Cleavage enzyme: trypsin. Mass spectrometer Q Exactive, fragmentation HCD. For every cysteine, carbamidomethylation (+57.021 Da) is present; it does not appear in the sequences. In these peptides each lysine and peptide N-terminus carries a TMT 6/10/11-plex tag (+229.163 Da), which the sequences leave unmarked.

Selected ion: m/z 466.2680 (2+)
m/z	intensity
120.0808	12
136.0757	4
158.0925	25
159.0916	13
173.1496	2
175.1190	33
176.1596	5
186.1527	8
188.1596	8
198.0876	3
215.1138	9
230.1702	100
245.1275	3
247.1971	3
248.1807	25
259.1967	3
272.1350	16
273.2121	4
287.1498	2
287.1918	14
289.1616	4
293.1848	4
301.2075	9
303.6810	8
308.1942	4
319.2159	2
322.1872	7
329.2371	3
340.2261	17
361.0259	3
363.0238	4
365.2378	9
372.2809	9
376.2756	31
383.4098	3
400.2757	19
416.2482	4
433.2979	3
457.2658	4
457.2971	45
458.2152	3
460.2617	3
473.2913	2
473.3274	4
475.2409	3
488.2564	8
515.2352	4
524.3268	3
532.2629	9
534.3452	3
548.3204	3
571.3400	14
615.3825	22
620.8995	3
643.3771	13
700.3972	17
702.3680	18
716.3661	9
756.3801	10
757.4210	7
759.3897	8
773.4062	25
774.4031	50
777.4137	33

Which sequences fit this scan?
1. GLGWGGR, probability 99%

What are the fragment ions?
cleaved tag = 230.17; b3 = 457.30; y1 = 175.12; y1-NH3 = 158.09; a4 = 615.38; b2 = 400.28; b5 = 700.40; y3-NH3 = 272.14; b1 = 287.19; b4 = 643.38; immonium W = 159.09; a2 = 372.28; y2-NH3 = 215.11; y5 = 532.26; b6 = 757.42; y3 = 289.16; precursor-H2O^2 = 457.27; y5-NH3 = 515.24; y4-NH3 = 458.22; y4 = 475.24; a1 = 259.20

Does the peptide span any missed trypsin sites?
None were missed.

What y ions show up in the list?
y1, y3, y4 and y5.

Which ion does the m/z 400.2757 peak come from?
m/z 400.2757, ion b2, the first 2 residues (GL), charge 1+.